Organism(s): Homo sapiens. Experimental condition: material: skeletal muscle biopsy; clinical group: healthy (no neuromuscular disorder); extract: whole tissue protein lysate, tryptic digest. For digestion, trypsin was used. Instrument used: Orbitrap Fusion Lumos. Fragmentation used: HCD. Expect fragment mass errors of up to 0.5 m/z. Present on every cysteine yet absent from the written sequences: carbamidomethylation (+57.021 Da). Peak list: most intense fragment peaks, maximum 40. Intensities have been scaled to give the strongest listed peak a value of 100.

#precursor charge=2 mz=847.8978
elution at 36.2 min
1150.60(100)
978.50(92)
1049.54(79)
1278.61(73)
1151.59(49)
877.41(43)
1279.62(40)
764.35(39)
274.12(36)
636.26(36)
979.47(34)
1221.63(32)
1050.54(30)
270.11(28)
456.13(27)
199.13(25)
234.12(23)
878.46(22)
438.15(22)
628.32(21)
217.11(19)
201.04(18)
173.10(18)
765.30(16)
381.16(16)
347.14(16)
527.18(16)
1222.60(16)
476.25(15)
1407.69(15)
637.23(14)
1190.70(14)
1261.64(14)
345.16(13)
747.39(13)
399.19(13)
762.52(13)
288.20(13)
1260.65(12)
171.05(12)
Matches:
#1 EASEGATATLQCELSK [high]
Calculated monoisotopic mass: 1693.7829 Da
Explained intensity: 87%
Cleavages seen: 13 of 15
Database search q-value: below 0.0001
Measured neutral mass: 1693.781 Da
Order not fixed by the main ion series: E1-A2, S15-K16
Assigned peaks: 1150.60 y10 | 978.50 y8 | 1049.54 y9 | 1278.61 y12 | 1151.59 y10 iso1 | 877.41 y7 | 1279.62 y12 iso1 | 764.35 y6 | 636.26 y5 | 979.47 y8 iso1 | 1221.63 y11 | 1050.54 y9 iso1 | 270.11 b3-H2O | 456.13 b5-H2O | 234.12 y2 | 878.46 y7 iso1 | 628.32 b7-H2O | 217.11 y2-NH3 | 201.04 b2 | 173.10 a2 | 765.30 y6 iso1 | 347.14 y3 | 527.18 b6-H2O | 1222.60 y11 iso1 | 476.25 y4 | 1407.69 y13 | 637.23 y5 iso1 | 1261.64 y12-NH3 | 747.39 y6-NH3 | 399.19 b4-H2O | 288.20 b3 | 1260.65 y12-H2O